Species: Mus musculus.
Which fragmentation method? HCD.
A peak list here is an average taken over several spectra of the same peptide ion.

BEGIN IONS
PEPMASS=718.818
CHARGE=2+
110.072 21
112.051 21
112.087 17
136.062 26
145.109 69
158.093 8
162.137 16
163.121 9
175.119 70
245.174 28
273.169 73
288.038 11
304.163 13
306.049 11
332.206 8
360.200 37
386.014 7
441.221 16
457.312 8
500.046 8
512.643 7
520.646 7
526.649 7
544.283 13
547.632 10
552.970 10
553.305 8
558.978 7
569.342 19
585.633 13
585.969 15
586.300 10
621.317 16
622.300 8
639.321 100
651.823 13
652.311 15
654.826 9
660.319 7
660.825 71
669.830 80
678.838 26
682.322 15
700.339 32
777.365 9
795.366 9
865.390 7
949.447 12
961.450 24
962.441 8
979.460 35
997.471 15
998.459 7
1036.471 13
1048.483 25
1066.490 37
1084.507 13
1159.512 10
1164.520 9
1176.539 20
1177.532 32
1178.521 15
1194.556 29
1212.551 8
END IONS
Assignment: [+144.1021]-QSPSSS[+79.9663]PTHER
Reliability: 0.85
Alternatives: [+144.1021]-QSPSS[+79.9663]SPTHER (0.10)
Too few site-determining ions to place the modification firmly.
PTMs: an iTRAQ 4-plex tag on the N-terminus and phosphorylation on S6
Formula: C52[13C]3H90N18[15N]O24P
Calculated monoisotopic mass: 1435.6215 Da
Share of listed intensity explained: 50%
Backbone bonds with an ion: 7 of 10
Organism: Mus musculus
Order not shown by the fragments: P3-S4, S5-S6, P7-T8
Matched peaks, taking the likeliest candidate:
mz,ion
175.12,y1
304.16,y2
441.22,y3
639.32,y5
273.17,b1
360.20,b2
544.28,b4
158.09,y1-NH3
622.30,y5-NH3
979.46,y9-H3PO4
1066.49,y10-H3PO4
700.34,b6-H3PO4
245.17,a1
332.21,a2
669.83,precursor-H3PO4++
110.07,imm. H
112.09,imm. R-NH3
145.11,cleaved tag